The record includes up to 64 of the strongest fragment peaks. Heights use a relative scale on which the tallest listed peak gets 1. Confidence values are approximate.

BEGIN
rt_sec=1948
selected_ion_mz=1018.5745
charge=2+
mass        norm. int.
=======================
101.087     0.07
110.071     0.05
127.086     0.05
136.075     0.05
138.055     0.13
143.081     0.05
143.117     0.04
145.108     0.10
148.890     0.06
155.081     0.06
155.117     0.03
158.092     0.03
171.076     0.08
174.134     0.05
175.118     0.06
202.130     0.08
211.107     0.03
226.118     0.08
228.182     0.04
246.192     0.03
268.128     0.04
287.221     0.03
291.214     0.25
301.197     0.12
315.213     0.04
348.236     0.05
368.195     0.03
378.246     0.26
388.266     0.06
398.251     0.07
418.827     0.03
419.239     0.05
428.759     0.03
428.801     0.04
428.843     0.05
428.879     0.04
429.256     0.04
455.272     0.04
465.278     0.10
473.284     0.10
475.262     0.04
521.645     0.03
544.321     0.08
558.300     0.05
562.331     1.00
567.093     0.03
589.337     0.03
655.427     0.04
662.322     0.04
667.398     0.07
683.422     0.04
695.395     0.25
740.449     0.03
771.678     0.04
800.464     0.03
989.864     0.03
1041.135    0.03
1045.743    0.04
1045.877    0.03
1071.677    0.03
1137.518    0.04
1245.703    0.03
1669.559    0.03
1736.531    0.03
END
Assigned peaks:
m/z 562.33: y4
m/z 378.25: y2
m/z 291.21: y1
m/z 695.40: b3
m/z 145.11: cleaved tag
m/z 465.28: y3
m/z 226.12: internal-PQ
m/z 544.32: y4-H2O
m/z 667.40: a3
m/z 136.08: imm Y
Proposed peptides:
1. [+144.1021]-DYK[+144.1021]PQVGVIADPSSK[+144.1021] - 90%
Elemental formula: C83[13C]9H150N21[15N]3O27 | Mass error: +1.4 ppm | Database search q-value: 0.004 | From protein: Collagen alpha-1(XII) chain (COL12A1, Q99715) | Position in protein: 2603-2617 | Organism: Homo sapiens

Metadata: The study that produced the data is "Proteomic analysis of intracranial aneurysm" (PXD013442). Derived from Homo sapiens. Recorded for this sample: material: brain vessel tissue; groups in itraq mix: control and three intracranial aneurysm subgroups (pooled). Enzyme: trypsin. Instrument = LTQ Orbitrap; fragmentation = HCD.